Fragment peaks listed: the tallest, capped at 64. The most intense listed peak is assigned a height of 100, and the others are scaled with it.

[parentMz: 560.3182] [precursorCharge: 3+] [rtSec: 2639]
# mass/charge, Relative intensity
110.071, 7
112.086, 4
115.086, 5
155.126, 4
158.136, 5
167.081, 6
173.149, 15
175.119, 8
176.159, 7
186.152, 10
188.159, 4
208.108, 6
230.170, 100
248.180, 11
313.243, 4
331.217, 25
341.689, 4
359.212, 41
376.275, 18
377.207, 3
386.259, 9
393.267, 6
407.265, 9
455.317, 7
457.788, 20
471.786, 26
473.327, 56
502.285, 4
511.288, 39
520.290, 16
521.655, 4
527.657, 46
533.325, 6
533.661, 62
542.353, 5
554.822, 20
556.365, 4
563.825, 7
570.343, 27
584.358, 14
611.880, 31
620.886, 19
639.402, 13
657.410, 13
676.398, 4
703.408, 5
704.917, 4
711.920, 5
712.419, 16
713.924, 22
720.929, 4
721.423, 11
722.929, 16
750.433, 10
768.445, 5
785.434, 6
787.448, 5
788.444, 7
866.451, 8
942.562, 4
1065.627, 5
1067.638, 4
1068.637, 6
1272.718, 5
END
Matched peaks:
* 376.28 = y1+ +K[+229.1629]
* 473.33 = y2+ +P
* 359.21 = b1+ +[+229.1629]-E
* 407.27 = b3++ +PK[+229.1629]
* 942.56 = b4+ +E
* 471.79 = b4++
* 455.32 = y2-H2O+
* 542.35 = y3-H3PO4+
* 639.40 = y4-H3PO4+
* 768.45 = y5-H3PO4+
* 611.88 = y7-H3PO4++
* 554.82 = b6-H3PO4++
* 331.22 = a1+
* 527.66 = prec-H3PO4+++
* 584.36 = internal PK[+229.1629]E
* 230.17 = cleaved tag
Peptide: [+229.1629]-EPK[+229.1629]EPS[+79.9663]PK[+229.1629] [99%]
Molecular formula: C64[13C]12H127N13[15N]3O23P
Calculated mass: 1677.9311 Da
Mass error: +1.0 ppm
Intensity explained: 46%
Precursor neutral mass: 1677.933 Da
Order not shown by the fragments: P2-K3, P5-S6

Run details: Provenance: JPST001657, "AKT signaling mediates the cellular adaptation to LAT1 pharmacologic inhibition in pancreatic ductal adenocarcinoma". In terms of species, the sample is from Homo sapiens. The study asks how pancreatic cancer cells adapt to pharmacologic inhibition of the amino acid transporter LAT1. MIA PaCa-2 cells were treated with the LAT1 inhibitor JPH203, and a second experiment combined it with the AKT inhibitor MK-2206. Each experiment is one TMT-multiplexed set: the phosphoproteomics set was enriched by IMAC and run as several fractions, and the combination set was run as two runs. The digestion used trypsin. The mass spectrometer used for acquisition was Q Exactive.